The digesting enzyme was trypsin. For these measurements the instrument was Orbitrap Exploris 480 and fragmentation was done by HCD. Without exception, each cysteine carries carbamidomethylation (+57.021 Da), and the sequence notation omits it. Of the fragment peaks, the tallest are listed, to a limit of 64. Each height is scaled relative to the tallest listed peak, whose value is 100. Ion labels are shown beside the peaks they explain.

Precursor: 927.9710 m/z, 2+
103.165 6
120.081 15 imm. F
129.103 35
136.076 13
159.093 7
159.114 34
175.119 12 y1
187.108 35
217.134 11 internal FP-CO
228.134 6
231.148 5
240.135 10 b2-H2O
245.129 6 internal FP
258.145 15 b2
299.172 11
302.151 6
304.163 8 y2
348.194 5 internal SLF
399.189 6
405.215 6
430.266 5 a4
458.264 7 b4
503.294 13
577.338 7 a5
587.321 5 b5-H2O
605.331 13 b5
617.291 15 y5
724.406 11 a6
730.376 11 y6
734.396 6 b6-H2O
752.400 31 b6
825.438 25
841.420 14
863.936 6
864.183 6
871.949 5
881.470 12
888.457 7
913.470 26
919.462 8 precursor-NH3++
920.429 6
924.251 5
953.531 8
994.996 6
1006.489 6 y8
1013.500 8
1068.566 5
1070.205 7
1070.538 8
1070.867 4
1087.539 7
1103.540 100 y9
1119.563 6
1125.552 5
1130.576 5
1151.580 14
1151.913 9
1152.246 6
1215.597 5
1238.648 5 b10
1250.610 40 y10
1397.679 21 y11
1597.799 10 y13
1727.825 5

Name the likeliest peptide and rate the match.
KESLFFPFELPSEER (99%)

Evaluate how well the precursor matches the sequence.
Against the calculated m/z of 927.9673, the error is +4.0 ppm.

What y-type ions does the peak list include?
y1, y2, y5, y6, y8, y9, y10, y11 and y13.

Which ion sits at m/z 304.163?
You are looking at y2 at m/z 304.163, which corresponds to the last 2 residues (ER), charge 1+.